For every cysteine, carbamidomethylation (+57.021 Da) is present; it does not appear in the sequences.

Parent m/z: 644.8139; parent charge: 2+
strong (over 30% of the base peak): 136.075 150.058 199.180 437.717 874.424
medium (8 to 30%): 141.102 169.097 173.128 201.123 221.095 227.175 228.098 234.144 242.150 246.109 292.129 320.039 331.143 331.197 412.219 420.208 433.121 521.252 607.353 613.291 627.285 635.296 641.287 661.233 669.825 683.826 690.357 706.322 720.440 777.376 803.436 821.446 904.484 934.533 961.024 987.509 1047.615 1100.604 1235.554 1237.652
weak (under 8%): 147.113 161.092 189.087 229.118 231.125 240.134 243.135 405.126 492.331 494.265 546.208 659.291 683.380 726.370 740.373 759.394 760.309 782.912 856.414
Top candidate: STGLAFSLYQAM 0.65 or another sequence or form 0.35
Neutral mass: 1287.613 Da
What each peak is: imm. Y = 136.075 | y1 = 150.058 | a2 = 161.092 | b2 = 189.087 | y2 = 221.095 | b3-H2O = 228.098 | b3 = 246.109 | y3-H2O = 331.143 | b5-H2O = 412.219 | b8-H2O = 759.394

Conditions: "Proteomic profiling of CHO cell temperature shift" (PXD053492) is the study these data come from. Source species: Cricetulus griseus. Sample conditions: strain: CHO-K1 (monoclonal antibody producing); material: cells; medium: SFM-II; treatment: 37 °C (no shift). Digest: trypsin. Recorded with HCD fragmentation (instrument: Orbitrap Eclipse).